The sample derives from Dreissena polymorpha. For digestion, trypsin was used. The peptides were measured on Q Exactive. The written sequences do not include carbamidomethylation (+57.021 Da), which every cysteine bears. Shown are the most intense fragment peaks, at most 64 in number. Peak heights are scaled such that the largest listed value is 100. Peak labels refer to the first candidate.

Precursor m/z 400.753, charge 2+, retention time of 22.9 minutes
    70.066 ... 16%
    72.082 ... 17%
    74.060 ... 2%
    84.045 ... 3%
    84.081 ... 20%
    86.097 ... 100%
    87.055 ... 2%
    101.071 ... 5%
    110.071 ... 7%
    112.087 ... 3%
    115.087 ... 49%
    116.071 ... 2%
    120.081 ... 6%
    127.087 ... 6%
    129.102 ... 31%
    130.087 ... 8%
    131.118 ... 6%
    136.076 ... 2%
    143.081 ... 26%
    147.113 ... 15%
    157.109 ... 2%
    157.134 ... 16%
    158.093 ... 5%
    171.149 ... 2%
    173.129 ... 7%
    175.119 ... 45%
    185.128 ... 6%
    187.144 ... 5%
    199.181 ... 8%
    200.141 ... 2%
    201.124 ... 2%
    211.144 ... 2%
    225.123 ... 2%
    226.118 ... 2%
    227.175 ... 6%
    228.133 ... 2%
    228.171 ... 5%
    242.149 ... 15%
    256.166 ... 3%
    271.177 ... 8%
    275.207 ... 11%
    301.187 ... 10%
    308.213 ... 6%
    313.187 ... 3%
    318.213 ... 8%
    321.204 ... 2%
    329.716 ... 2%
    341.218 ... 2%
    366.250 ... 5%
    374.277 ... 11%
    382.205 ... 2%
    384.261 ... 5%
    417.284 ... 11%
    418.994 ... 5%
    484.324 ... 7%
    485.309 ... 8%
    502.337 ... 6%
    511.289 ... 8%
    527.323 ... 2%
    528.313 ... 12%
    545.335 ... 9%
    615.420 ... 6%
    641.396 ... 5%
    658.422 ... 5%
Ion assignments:
imm. V: 72.082
imm. Q-NH3: 84.045
imm. K-NH3: 84.081
imm. L/I: 86.097
imm. Q: 101.071
a2: 115.087
y1-H2O: 129.102
y1-NH3: 130.087
b2: 143.081
y1: 147.113
int AL-CO: 157.134
int AL: 185.128
int QV-CO: 200.141
int QV: 228.133
a3: 228.171
int LQ: 242.149
b3: 256.166
int VK(carb): 271.177
y2-NH3: 301.187
int ALQ: 313.187
y2: 318.213
y5-NH3++: 321.204
y5++: 329.716
int LQV: 341.218
y3: 417.284
y4-NH3: 528.313
y4: 545.335
y5-NH3: 641.396
y5: 658.422
Suggested sequence: AALQVK(carb)K (strong)
Molecular formula: C35H65N11O10; Explained intensity: 64%; Bonds covered: 5 of 6; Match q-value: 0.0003